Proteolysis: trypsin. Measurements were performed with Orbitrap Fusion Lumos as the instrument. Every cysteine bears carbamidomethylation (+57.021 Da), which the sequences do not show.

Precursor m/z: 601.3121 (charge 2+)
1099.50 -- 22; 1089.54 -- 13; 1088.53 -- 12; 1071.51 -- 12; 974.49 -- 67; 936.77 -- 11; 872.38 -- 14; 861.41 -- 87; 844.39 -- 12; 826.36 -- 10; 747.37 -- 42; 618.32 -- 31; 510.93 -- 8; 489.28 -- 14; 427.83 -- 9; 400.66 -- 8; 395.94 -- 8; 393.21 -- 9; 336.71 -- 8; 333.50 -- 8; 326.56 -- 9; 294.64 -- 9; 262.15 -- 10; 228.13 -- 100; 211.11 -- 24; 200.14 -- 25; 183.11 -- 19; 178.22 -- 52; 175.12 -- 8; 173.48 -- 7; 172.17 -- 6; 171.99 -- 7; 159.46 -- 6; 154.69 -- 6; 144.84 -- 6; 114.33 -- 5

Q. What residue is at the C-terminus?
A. Arginine, i.e. R.

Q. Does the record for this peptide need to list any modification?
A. No, none.

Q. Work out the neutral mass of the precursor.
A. 1200.610 Da, where the mass equals 2 times (m/z − 1.00728).

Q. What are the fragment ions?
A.
y1 +R: 175.12
y2 +S: 262.15
y4 +NI: 489.28
y5 +E: 618.32
y6 +E: 747.37
y7 +N: 861.41
y8 +I: 974.49
y9 +N: 1088.53
b2 +LN: 228.13
y7-NH3: 844.39
y9-NH3: 1071.51
b2-NH3: 211.11
a2: 200.14
y9 13C: 1089.54

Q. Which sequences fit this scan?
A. LNINEENISR
Estimated confidence: 99%